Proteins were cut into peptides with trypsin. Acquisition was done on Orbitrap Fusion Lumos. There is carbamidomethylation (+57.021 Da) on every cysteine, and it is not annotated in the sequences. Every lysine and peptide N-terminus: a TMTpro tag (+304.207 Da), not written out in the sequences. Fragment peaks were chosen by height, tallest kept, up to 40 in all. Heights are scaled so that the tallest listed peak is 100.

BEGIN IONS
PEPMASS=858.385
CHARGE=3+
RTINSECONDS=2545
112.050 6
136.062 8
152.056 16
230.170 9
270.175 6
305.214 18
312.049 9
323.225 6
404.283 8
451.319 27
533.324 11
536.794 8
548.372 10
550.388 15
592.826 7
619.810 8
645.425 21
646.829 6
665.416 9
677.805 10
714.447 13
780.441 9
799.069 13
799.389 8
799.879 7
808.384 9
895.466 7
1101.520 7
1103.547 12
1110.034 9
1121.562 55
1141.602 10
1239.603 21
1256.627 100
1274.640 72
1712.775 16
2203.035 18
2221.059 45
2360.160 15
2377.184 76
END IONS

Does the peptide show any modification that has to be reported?
Yes, as follows: phosphorylation on S3 and phosphorylation on S7.

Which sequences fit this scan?
1. RES[Phospho]RQES[Phospho]DPEDDDVK - 0.99

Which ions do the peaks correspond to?
305.214	tag ion
451.319	y1
536.794	b6-H3PO4++
550.388	y2
665.416	y3
677.805	b8-H3PO4++
780.441	y4
895.466	y5
1103.547	y7-H2O
1121.562	y7

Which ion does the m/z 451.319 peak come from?
m/z 451.319: y1, the last residue (K), charge 1+.

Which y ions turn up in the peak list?
y1, y2, y3, y4, y5 and y7.